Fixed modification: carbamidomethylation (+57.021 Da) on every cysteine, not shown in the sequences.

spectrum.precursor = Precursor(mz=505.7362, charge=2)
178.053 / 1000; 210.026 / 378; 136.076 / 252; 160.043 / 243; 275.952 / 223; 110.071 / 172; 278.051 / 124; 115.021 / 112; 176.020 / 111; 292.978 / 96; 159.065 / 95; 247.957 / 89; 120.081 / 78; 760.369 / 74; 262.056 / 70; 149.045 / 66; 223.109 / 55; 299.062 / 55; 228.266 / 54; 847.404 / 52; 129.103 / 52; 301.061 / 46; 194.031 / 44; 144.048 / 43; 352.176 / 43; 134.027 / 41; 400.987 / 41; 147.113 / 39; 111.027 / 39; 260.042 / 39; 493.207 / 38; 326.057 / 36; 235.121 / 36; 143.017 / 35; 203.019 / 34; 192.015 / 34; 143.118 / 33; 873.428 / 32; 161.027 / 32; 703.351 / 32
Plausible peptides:
1. YSGPLDCAK: 90%
Theoretical neutral mass: 1009.4539 Da
Precursor error: +3.9 ppm
Cleavages seen: 5 of 8
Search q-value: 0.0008
Protein: Mitochondrial carnitine/acylcarnitine carrier protein (LOC112457477, A0A6J1Q3V5)
Residues: 146-154
Observed mass: 1009.458 Da
Assignments:
136.076: immonium Y
760.369: y7
223.109: a2
847.404: y8
129.103: y1-H2O
352.176: y6(2+)
147.113: y1
493.207: y4
703.351: y6

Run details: Species of origin: Temnothorax nylanderi. Proteins were subjected to digestion with trypsin. Fragment spectra were generated by HCD and measured on Q Exactive HF.